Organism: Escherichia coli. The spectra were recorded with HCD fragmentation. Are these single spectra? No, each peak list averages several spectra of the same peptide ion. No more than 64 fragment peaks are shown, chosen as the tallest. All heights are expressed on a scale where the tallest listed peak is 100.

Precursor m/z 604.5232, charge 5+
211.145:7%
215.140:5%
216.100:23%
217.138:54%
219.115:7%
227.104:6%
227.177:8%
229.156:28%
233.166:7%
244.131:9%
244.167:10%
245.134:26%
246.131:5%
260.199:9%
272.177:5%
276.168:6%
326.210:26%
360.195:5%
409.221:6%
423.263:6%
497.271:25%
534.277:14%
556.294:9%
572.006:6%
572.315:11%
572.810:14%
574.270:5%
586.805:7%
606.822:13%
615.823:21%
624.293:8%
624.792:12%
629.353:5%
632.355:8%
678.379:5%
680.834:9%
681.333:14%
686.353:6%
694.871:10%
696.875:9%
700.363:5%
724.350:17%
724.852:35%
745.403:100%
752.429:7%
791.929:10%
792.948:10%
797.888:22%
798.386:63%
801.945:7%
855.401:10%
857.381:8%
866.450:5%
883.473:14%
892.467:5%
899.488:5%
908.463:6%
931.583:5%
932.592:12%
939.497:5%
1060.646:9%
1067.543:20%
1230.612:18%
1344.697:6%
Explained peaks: 217.138 -> a2+, 245.134 -> b2+, 260.199 -> y2+, 423.263 -> y3+, 497.271 -> y12+++, 572.315 -> b10++, 572.810 -> b10++ isotope, 606.822 -> b11-H2O++, 615.823 -> b11++, 632.355 -> y10++, 696.875 -> y11++, 745.403 -> y12++, 792.948 -> y13-H2O++, 801.945 -> y13++, 892.467 -> y22+++
Matches:
1. MIVGNIHHLQSWLPEELREAIEYIK | very likely, 90%
Modifications: none; Formula: C138H216N36O38S; Matched intensity: 37%; Cleavages seen: 10 of 24